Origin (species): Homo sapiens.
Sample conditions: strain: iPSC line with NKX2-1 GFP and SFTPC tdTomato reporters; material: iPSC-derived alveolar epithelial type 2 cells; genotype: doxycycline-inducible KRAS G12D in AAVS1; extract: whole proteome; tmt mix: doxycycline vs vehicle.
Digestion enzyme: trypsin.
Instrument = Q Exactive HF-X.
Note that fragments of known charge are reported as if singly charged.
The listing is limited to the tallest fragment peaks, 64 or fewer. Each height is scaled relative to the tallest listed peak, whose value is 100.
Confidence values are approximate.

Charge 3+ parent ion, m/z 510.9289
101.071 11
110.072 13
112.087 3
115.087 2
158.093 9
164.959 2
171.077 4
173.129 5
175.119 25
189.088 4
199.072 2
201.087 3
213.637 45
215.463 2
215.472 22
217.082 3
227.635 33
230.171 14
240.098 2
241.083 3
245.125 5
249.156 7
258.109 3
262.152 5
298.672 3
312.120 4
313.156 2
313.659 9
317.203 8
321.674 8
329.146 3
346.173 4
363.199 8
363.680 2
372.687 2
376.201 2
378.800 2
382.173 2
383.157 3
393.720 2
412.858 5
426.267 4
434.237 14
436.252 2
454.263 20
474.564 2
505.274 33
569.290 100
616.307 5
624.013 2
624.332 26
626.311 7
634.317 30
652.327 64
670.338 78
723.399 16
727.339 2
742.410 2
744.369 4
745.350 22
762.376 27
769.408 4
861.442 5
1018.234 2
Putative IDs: {"(+229.16)-SHDTVQEAATSR": "99%"}
Calculated monoisotopic mass: 1529.7637 Da
Intensity explained: 76%
Backbone bonds with an ion: 11 of 11
Protein's organism: Homo sapiens
Neutral mass: 1529.765 Da
Fragment matches:
101.071 11 Imm-Q
110.072 13 Imm-H
112.087 3 Imm-R-NH3
115.087 2 n/a
158.093 9 y1-NH3
164.959 2 n/a
171.077 4 internal-TS-H2O
173.129 5 n/a
175.119 25 y1
189.088 4 internal-TS
199.072 2 internal-DT-H2O
201.087 3 internal-EA
213.637 45 n/a
215.463 2 n/a
215.472 22 n/a
217.082 3 internal-DT
227.635 33 b2(2+)
230.171 14 tag ion
240.098 2 internal-QE-H2O
241.083 3 n/a
245.125 5 y2-NH3
249.156 7 n/a
258.109 3 internal-QE
262.152 5 y2
298.672 3 n/a
312.120 4 n/a
313.156 2 n/a
313.659 9 n/a
317.203 8 b1
321.674 8 n/a
329.146 3 internal-QEA
346.173 4 y3-NH3
363.199 8 y3
363.680 2 n/a
372.687 2 y7-H2O(2+)
376.201 2 b5-H2O(2+)
378.800 2 n/a
382.173 2 n/a
383.157 3 n/a
393.720 2 n/a
412.858 5 n/a
426.267 4 a2
434.237 14 y4
436.252 2 b2-H2O
454.263 20 b2
474.564 2 n/a
505.274 33 y5
569.290 100 b3
616.307 5 y6-H2O
624.013 2 n/a
624.332 26 n/a
626.311 7 b10-H2O(2+)
634.317 30 y6
652.327 64 b4-H2O
670.338 78 b4
723.399 16 n/a
727.339 2 n/a
742.410 2 n/a
744.369 4 y7-H2O
745.350 22 y7-NH3
762.376 27 y7
769.408 4 b5
861.442 5 y8
1018.234 2 n/a